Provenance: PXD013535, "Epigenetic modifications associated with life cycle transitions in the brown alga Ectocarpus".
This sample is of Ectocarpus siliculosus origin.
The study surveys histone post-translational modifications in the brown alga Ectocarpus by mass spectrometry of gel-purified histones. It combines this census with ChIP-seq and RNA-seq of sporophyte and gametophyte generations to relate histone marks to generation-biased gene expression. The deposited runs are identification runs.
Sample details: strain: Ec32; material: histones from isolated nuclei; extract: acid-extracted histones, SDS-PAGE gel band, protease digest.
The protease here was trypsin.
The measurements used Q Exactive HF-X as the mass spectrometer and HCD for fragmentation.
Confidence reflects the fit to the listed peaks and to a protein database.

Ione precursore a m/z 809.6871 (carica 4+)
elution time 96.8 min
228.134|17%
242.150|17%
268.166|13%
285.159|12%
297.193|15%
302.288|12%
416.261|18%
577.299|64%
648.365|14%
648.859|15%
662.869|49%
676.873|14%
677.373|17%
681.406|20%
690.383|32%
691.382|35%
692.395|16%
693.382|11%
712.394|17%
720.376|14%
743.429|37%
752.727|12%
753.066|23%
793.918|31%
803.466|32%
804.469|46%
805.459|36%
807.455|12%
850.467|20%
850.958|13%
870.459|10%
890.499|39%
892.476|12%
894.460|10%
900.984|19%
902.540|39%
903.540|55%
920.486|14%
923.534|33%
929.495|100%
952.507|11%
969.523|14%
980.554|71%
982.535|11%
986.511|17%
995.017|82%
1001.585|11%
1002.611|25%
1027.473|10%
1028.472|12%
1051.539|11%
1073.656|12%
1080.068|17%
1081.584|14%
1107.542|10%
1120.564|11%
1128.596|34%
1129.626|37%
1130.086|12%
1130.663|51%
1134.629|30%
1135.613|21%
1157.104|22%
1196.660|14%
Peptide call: RQPLSVELGPGIMGTIFDGIQRPLEDIAGR (90%)
Elemental formula: C142H235N41O43S
Precursor mass error: +0.3 ppm
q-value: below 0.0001
Organism: Ectocarpus siliculosus
Residues the ladder does not order: R1-V6, E7-L8, G19-R22, P23-D26, I27-R30
Matched peaks:
228.134|17% "?"
242.150|17% "?"
268.166|13% "int. LGP"
285.159|12% "?"
297.193|15% "?"
302.288|12% "?"
416.261|18% "y4"
577.299|64% "?"
648.365|14% "?"
648.859|15% "?"
662.869|49% "y12^2+"
676.873|14% "?"
677.373|17% "?"
681.406|20% "b6"
690.383|32% "?"
691.382|35% "?"
692.395|16% "?"
693.382|11% "?"
712.394|17% "?"
720.376|14% "y13^2+"
743.429|37% "?"
752.727|12% "y21^3+"
753.066|23% "y21^3+ isotope"
793.918|31% "y14^2+"
803.466|32% "?"
804.469|46% "?"
805.459|36% "?"
807.455|12% "?"
850.467|20% "y15^2+"
850.958|13% "?"
870.459|10% "y8"
890.499|39% "?"
892.476|12% "y16-NH3^2+"
894.460|10% "?"
900.984|19% "y16^2+"
902.540|39% "?"
903.540|55% "?"
920.486|14% "y17-H2O^2+"
923.534|33% "b8"
929.495|100% "y17^2+"
952.507|11% "?"
969.523|14% "?"
980.554|71% "b9"
982.535|11% "?"
986.511|17% "y18-NH3^2+"
995.017|82% "y18^2+"
1001.585|11% "?"
1002.611|25% "?"
1027.473|10% "?"
1028.472|12% "?"
1051.539|11% "?"
1073.656|12% "?"
1080.068|17% "y20^2+"
1081.584|14% "?"
1107.542|10% "?"
1120.564|11% "?"
1128.596|34% "y21^2+"
1129.626|37% "?"
1130.086|12% "?"
1130.663|51% "?"
1134.629|30% "b11"
1135.613|21% "?"
1157.104|22% "y22^2+"
1196.660|14% "?"
Likely also present: QILGNGQLSGLNVGAVVILPEGFK (3+, m/z 808.46): b2 242.150, y5 577.299, y6 690.383, y7 803.466, y8 902.540